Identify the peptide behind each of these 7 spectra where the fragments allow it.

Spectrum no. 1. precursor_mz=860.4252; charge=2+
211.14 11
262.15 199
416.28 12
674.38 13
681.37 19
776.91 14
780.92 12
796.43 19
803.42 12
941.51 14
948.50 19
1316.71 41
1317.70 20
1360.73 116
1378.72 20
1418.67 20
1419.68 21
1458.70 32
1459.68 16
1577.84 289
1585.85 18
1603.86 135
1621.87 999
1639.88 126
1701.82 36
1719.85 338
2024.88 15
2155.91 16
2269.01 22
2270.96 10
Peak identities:
262.15 y2
674.38 y6
681.37 b6
1458.70 b13
941.51 y9-H3PO4
1419.68 y12-H2O
948.50 b9-H3PO4
1360.73 b13-H3PO4
1719.85 parent
Proposed sequence: PGQLERPTS[+79.9663]LALDSR [40%]; or PGQLERPT[+79.9663]SLALDSR [20%]; or another sequence or form [40%]
Precursor neutral mass: 1718.836 Da

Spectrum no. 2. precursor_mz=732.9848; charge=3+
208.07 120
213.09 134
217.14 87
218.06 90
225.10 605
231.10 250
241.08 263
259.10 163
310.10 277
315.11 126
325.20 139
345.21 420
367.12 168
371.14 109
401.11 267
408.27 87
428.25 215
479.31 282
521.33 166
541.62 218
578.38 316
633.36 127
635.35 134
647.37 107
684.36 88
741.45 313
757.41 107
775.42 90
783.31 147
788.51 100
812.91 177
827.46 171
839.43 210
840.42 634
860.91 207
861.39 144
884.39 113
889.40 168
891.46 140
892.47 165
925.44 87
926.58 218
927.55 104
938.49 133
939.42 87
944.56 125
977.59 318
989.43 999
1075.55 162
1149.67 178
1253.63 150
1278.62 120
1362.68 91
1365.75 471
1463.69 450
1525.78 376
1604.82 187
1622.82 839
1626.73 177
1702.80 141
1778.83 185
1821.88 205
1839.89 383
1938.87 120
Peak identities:
345.21 y3
839.43 y7
938.49 y8
1075.55 y9
1362.68 y12
1463.69 y13
860.91 y15++
889.40 y16++
259.10 b2
428.25 y4-H3PO4
741.45 y7-H3PO4
977.59 y9-H3PO4
1149.67 y11-H3PO4
1365.75 y13-H3PO4
1525.78 y14-H3PO4
1622.82 y15-H3PO4
1702.80 y15-H2O
840.42 y16-H3PO4++
1839.89 y17-H3PO4
241.08 b2-H2O
401.11 b3-H2O
231.10 a2
218.06 internal C[+57.0215]G
315.11 internal C[+57.0215]GP
Proposed sequence: EEC[+57.0215]GPC[+57.0215]TDTAHVSLIT[+79.9663]PTK selected as M+1 [85%]; or EEC[+57.0215]GPC[+57.0215]TDTAHVS[+79.9663]LITPTK selected as M+1 [10%]
Species: Homo sapiens
Precursor neutral mass: 2195.933 Da (M+1 peak)

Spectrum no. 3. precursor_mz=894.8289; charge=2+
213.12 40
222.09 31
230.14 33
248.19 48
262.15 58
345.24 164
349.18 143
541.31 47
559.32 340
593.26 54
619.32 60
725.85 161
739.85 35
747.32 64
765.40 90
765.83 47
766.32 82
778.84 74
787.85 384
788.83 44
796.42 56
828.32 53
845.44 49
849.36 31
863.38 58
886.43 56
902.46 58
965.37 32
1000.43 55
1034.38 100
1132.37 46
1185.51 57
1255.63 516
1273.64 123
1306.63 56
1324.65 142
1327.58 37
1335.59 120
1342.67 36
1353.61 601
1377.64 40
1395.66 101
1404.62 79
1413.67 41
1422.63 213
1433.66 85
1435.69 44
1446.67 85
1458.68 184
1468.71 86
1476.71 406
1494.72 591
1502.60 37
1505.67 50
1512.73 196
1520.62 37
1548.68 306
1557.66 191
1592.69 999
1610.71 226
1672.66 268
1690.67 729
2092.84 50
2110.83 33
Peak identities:
262.15 y2
349.18 y3
559.32 y5
863.38 y7
1000.43 y8
1185.51 y10
593.26 y10++
1353.61 y12
541.31 y5-H2O
765.40 y7-H3PO4
902.46 y8-H3PO4
1255.63 y12-H3PO4
1335.59 y12-H2O
1422.63 y13-H3PO4
1502.60 y13-H2O
965.37 b9-H3PO4
Proposed sequence: S[+79.9663]TS[+79.9663]PAGQHHS[+79.9663]PISSR [90%]; or ST[+79.9663]S[+79.9663]PAGQHHS[+79.9663]PISSR [5%]
Error: +0.1 ppm
Species: Homo sapiens
Precursor neutral mass: 1787.643 Da

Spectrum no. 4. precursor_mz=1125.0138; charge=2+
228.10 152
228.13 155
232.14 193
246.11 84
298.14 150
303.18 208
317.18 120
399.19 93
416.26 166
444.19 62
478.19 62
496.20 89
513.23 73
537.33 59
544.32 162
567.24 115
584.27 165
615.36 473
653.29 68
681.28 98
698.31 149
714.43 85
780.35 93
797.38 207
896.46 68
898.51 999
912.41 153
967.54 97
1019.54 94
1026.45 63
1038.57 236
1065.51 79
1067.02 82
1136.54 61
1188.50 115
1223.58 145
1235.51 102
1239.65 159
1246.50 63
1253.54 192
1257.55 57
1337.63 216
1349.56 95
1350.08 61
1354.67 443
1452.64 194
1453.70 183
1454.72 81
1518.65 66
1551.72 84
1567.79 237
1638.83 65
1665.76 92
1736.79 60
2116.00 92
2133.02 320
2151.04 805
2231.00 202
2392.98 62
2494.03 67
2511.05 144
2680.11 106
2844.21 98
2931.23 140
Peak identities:
232.14 y2
303.18 y3
416.26 y4
544.32 y5
615.36 y6
714.43 y7
898.51 y9
1065.51 y10
1136.54 y11
1223.58 y12
1337.63 y13
1452.64 y14
1551.72 y15
1665.76 y16
1736.79 y17
298.14 b3
399.19 b4
513.23 b5
584.27 b6
698.31 b7
797.38 b8
912.41 b9
1026.45 b10
967.54 y10-H3PO4
1038.57 y11-H3PO4
1239.65 y13-H3PO4
1354.67 y14-H3PO4
1567.79 y16-H3PO4
1638.83 y17-H3PO4
496.20 b5-NH3
567.24 b6-NH3
681.28 b7-NH3
780.35 b8-NH3
1253.54 b13-H3PO4
Proposed sequence: PAETNANVDNSAS[+79.9663]PSVAQLAGR [99%]
Error: +0.4 ppm
Species: Homo sapiens
Precursor neutral mass: 2248.013 Da

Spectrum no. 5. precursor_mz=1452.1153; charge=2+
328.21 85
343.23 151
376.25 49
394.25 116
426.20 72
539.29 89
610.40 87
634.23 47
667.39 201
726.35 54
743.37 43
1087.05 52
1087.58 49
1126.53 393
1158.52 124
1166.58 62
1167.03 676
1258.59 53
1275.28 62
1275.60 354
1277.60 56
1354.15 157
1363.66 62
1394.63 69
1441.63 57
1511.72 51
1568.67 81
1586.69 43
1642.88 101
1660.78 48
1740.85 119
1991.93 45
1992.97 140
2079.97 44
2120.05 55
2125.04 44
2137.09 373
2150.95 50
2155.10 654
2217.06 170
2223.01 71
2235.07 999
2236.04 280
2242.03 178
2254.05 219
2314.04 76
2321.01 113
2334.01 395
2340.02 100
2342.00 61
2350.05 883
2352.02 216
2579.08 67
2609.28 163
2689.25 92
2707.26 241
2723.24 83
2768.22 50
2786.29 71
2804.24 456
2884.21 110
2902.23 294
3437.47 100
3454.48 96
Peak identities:
343.23 y3
610.40 y6
394.25 b4
1166.58 b11
1277.60 b12-NH3
1363.66 b13-H3PO4
Proposed sequence: KPPAPPS[+79.9663]PVQSQS[+79.9663]PS[+79.9663]TNWS[+79.9663]PAVPVK [20%]; or KPPAPPS[+79.9663]PVQSQS[+79.9663]PST[+79.9663]NWS[+79.9663]PAVPVK [10%]; or another sequence or form [70%]
Precursor neutral mass: 2902.216 Da

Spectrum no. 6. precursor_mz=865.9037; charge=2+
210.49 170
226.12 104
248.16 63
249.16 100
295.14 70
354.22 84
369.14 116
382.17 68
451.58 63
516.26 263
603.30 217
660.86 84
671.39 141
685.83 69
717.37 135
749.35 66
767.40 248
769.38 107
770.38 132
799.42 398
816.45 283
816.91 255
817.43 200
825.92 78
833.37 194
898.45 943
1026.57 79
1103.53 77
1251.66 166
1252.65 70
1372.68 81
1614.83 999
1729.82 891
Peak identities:
248.16 y2
603.30 y5
898.45 y8
1026.57 y9
1251.66 y11
226.12 b3
833.37 b8
660.86 y12-H3PO4++
295.14 b4-H2O
382.17 b5-H3PO4
816.91 parent-H3PO4++
354.22 internal PQK
Proposed sequence: AGPSS[+79.9663]PQKPPTPEETK [70%]; or AGPS[+79.9663]SPQKPPTPEETK [15%]
Species: Homo sapiens
Precursor neutral mass: 1729.793 Da

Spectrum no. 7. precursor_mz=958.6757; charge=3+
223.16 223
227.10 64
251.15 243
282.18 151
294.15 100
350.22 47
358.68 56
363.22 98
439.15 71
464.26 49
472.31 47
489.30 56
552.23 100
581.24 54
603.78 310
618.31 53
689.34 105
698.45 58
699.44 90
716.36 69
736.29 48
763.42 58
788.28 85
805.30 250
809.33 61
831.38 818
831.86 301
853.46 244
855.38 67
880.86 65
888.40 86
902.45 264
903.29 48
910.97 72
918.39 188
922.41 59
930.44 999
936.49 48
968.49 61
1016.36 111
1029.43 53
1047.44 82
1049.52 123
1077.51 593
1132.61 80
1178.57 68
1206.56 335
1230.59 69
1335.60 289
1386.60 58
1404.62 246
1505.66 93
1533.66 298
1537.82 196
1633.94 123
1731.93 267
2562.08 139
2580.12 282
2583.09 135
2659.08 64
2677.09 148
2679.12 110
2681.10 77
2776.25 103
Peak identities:
294.15 y2
552.23 y4
251.15 b2
350.22 b3
464.26 b4
358.68 b6++
831.38 b7
930.44 b8
1077.51 b9
1206.56 b10
603.78 b10++
1335.60 b11
736.29 y6-H3PO4
903.29 y7-H3PO4
1016.36 y8-H3PO4
1404.62 b12-H3PO4
1533.66 b13-H3PO4
831.86 b14-H3PO4++
888.40 b15-H3PO4++
223.16 a2
902.45 a8
1049.52 a9
1178.57 a10
Proposed sequence: HIVNHDDVFEES[+79.9663]EELS[+79.9663]S[+79.9663]DEEM[+15.9949]K [95%]
Error: -0.4 ppm
Species: Homo sapiens
Precursor neutral mass: 2873.005 Da

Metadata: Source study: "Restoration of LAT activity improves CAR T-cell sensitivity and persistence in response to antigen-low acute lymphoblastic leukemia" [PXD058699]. Derived from Homo sapiens. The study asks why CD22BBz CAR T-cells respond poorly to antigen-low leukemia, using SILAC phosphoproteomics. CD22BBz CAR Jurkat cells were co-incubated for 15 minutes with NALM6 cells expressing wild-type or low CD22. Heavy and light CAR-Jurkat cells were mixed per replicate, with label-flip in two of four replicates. The protein sample was treated with trypsin for digestion. Instrument = Q Exactive HF-X. Processing: isotope clusters collapsed and converted to charge 1; other peaks left as measured.